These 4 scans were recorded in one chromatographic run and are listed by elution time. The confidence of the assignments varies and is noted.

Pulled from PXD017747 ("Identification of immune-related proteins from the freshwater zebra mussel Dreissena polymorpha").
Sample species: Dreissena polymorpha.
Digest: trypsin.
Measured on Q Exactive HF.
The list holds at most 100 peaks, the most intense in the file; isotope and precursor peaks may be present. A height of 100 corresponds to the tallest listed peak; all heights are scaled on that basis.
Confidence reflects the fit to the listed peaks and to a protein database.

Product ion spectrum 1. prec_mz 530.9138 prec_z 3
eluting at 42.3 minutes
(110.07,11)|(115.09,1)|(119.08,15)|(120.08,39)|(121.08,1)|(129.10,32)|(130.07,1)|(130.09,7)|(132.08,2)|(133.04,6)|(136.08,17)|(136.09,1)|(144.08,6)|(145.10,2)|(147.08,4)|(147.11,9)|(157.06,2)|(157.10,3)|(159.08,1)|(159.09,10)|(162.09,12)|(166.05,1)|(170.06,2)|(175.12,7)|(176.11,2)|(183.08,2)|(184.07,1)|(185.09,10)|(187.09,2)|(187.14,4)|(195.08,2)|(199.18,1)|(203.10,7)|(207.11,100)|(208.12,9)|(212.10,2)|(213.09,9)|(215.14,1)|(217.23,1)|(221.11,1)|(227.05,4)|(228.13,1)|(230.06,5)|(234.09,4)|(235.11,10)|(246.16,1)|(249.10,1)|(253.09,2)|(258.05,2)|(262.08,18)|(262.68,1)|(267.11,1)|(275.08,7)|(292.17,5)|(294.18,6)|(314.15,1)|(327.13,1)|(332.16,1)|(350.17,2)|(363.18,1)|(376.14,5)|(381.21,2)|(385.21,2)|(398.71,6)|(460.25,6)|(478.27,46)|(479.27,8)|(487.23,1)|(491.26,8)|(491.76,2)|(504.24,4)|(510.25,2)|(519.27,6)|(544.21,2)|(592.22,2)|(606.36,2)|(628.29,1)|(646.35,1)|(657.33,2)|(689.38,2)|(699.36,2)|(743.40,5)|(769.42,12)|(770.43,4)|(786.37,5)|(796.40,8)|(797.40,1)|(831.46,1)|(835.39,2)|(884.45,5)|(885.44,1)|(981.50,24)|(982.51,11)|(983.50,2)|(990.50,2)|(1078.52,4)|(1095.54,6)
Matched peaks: 147.11 [y1 +K] | 294.18 [y2 +F] | 478.27 [y4 +P(+15.99)A] | 606.36 [y5 +K] | 769.42 [y6 +Y] | 385.21 [y6^2] | 884.45 [y7 +D] | 981.50 [y8 +P] | 491.26 [y8^2] | 1095.54 [y9 +N] | 628.29 [y10^2 +C(+57.02)] | 235.11 [b2 +SF] | 129.10 [y1-18] | 130.09 [y1-17] | 460.25 [y4-18] | 1078.52 [y9-17] | 592.22 [b5-18] | 207.11 [a2] | 157.10 [int P(+15.99)A-28] | 185.09 [int P(+15.99)A] | 212.10 [int NP] | 213.09 [int PD] | 234.09 [int TC(+57.02)-28] | 262.08 [int TC(+57.02)] | 275.08 [int C(+57.02)N] | 292.17 [int YK] | 327.13 [int NPD] | 332.16 [int P(+15.99)AF] | 504.24 [int PDYK] | 120.08 [immonium F] | 133.04 [immonium C(cam)] | 136.08 [immonium Y] | 121.08 [immonium F M+1] | 208.12 [a2 M+1] | 479.27 [y4 M+1] | 491.76 [y8^2 M+1] | 770.43 [y6 M+1] | 982.51 [y8 M+1] | 983.50 [y8 M+2]
Suggested sequence: SFTC(+57.02)NPDYKP(+15.99)AFK, 60%

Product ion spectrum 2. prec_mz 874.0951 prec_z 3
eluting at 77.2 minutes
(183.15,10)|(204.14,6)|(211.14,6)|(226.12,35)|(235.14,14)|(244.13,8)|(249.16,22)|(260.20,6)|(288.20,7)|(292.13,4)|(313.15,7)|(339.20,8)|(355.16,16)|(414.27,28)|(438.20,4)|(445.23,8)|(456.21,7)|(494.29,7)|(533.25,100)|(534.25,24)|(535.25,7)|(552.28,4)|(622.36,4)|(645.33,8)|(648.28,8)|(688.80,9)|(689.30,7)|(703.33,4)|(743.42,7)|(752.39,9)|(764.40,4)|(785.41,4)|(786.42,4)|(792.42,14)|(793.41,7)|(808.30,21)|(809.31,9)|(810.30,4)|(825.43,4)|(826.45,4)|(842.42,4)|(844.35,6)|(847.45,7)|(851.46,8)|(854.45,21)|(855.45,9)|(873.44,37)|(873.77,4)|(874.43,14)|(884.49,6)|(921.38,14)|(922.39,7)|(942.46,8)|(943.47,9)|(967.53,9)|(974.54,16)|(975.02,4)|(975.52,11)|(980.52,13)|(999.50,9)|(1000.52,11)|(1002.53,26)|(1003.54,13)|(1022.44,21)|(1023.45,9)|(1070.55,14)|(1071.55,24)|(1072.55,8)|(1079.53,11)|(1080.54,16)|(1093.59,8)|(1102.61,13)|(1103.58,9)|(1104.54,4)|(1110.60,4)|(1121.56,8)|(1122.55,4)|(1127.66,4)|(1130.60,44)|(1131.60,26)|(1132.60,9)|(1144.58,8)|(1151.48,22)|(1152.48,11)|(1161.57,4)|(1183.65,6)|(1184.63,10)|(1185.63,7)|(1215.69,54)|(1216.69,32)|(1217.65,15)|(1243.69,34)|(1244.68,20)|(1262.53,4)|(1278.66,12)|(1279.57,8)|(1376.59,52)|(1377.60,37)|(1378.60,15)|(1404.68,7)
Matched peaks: 533.25 [y4] | 648.28 [y5 +D] | 808.30 [y6 +C(+57.02)] | 921.38 [y7 +L] | 1022.44 [y8 +T] | 1151.48 [y9 +E] | 1376.59 [y11 +PQ] | 688.80 [y11^2] | 645.33 [b5] | 792.42 [b6 +F] | 445.23 [b7^2 +P] | 1002.53 [b8 +L] | 1130.60 [b9 +Q] | 1243.69 [b10 +L] | 1262.53 [y10-17] | 249.16 [a2] | 764.40 [a6] | 974.54 [a8] | 1102.61 [a9] | 1215.69 [a10] | 339.20 [int PLQ] | 355.16 [int PQE] | 456.21 [int PQET] | 534.25 [y4 M+1] | 535.25 [y4 M+2] | 689.30 [y11^2 M+1] | 922.39 [y7 M+1] | 1003.54 [b8 M+1] | 1023.45 [y8 M+1] | 1131.60 [b9 M+1] | 1132.60 [b9 M+2] | 1152.48 [y9 M+1] | 1216.69 [a10 M+1] | 1244.68 [b10 M+1] | 1377.60 [y11 M+1] | 1378.60 [y11 M+2]
Suggested sequence: YLPRDFPLQLPQETLC(+57.02)DPTC(+57.02)R picked at isotope +1, 99%
Matched intensity: 56%
Bonds covered: 12 of 20

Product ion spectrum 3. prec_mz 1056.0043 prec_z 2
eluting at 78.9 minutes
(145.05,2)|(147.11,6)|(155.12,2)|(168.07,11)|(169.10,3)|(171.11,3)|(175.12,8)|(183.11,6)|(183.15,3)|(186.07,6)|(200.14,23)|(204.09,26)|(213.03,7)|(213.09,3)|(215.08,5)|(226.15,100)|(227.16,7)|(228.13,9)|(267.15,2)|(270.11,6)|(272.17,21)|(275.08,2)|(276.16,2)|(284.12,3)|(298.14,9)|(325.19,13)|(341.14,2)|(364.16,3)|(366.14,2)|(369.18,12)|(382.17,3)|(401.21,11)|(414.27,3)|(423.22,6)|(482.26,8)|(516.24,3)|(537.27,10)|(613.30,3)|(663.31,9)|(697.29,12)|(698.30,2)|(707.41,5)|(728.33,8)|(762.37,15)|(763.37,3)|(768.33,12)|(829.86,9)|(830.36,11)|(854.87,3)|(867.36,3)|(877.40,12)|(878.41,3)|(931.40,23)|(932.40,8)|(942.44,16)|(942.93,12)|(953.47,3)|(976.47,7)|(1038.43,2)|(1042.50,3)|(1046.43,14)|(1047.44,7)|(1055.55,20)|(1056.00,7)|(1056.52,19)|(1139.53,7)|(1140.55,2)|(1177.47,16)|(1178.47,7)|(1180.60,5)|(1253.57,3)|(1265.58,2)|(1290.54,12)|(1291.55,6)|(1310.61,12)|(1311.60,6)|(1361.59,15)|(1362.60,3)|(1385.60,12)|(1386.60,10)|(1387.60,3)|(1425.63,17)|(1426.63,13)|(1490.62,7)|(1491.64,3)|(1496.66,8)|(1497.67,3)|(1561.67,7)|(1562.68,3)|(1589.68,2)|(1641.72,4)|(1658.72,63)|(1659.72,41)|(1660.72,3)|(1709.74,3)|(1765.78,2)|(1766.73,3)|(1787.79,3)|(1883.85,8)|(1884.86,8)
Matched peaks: 147.11 [y1 +K] | 276.16 [y2 +E] | 423.22 [y3 +F] | 537.27 [y4 +N] | 697.29 [y5 +C(+57.02)] | 768.33 [y6 +A] | 931.40 [y7 +Y] | 1490.62 [y12] | 1561.67 [y13 +A] | 1658.72 [y14 +P] | 829.86 [y14^2] | 1883.85 [y16 +PK] | 942.44 [y16^2] | 228.13 [b2 +NL] | 325.19 [b3 +P] | 1180.60 [b11] | 200.14 [a2] | 1056.00 [precursor^2] | 284.12 [int PAD] | 698.30 [y5 M+1] | 830.36 [y14^2 M+1] | 932.40 [y7 M+1] | 1562.68 [y13 M+1] | 1659.72 [y14 M+1] | 1660.72 [y14 M+2] | 1884.86 [y16 M+1]
Suggested sequence: NLPKPADALMEYAC(+57.02)NFEK, 75%

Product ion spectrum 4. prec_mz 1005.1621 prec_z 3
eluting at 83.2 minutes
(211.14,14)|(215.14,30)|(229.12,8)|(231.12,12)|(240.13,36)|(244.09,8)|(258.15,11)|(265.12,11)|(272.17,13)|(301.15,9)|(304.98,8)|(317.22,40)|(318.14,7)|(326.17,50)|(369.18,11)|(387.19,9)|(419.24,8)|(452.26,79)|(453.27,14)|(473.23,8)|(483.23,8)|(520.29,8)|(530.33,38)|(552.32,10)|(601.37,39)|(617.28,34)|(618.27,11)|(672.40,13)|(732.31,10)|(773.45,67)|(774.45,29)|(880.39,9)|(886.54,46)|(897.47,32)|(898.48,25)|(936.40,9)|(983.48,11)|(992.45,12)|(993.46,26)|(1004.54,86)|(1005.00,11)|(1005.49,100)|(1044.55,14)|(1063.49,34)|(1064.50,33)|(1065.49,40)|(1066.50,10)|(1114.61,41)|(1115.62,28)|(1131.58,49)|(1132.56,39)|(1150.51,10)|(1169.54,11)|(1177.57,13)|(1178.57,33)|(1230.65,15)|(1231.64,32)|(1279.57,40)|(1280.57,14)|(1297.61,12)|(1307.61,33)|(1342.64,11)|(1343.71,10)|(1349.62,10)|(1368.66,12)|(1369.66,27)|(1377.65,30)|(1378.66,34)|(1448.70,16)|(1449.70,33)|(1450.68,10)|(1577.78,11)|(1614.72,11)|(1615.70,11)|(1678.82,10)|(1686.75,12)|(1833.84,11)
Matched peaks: 452.26 [y4] | 897.47 [y9] | 1044.55 [y10 +F] | 1131.58 [y11 +S] | 1230.65 [y12 +V] | 1343.71 [y13 +I] | 1377.65 [y25^2] | 258.15 [b3 +ASV] | 1368.66 [y25-18^2] | 240.13 [b3-18] | 453.27 [y4 M+1] | 898.48 [y9 M+1]
Suggested sequence: ASVANETEAQM(+15.99)LDEYIVSFTSGSIPAHK picked at isotope +2, 85%
Matched intensity: 18%
Bonds covered: 7 of 27